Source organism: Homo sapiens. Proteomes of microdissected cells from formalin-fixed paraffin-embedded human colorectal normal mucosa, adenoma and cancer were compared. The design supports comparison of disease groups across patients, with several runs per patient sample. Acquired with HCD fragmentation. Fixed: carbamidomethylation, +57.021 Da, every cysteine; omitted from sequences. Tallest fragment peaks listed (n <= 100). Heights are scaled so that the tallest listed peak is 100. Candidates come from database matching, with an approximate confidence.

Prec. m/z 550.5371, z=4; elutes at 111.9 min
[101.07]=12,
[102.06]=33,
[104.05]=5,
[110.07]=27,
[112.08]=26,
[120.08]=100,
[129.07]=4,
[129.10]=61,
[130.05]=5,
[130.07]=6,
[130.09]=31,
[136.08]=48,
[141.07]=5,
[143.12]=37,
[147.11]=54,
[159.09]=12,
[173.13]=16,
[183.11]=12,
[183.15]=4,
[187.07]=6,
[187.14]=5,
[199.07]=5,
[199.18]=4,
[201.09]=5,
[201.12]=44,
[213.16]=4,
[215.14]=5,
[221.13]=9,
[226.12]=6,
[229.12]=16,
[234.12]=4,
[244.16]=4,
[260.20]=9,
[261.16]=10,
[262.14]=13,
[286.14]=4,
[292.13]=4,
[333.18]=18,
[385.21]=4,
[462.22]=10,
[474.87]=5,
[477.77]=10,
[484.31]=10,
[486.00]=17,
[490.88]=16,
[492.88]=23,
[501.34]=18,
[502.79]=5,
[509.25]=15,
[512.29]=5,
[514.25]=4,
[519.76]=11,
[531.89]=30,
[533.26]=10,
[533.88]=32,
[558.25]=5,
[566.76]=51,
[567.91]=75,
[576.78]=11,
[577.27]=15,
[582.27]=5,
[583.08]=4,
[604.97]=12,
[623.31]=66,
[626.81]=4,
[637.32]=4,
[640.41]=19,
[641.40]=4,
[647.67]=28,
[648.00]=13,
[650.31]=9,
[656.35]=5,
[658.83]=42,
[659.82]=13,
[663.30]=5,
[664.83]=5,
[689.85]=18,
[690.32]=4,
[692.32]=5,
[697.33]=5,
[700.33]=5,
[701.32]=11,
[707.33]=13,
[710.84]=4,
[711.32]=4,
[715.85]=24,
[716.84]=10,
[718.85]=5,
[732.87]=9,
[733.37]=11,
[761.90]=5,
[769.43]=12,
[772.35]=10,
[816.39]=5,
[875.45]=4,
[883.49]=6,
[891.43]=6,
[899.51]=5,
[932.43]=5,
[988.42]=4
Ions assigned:
- 147.11: y1+ +K
- 262.14: y2+ +D
- 333.18: y3+ +A
- 462.22: y4+ +E
- 533.26: y5+ +A
- 509.25: y9++
- 566.76: y10++ +D
- 623.31: y11++ +L
- 658.83: y12++ +A
- 715.85: y13++ +N
- 640.41: b5+
- 883.49: b7+ +EN
- 477.77: b8++ +A
- 129.10: y1-H2O+
- 130.09: y1-NH3+
- 772.35: y7-H2O+
- 558.25: y10-NH3++
- 650.31: y12-NH3++
- 707.33: y13-NH3++
- 101.07: Q immonium
- 102.06: E immonium
Interpretation: (ac)-LKLDKENALDRAEQAEADK - 0.50; (ac)-LKLDKENAIDRAEQAEADK - 0.50
Measured neutral mass: 2198.119 Da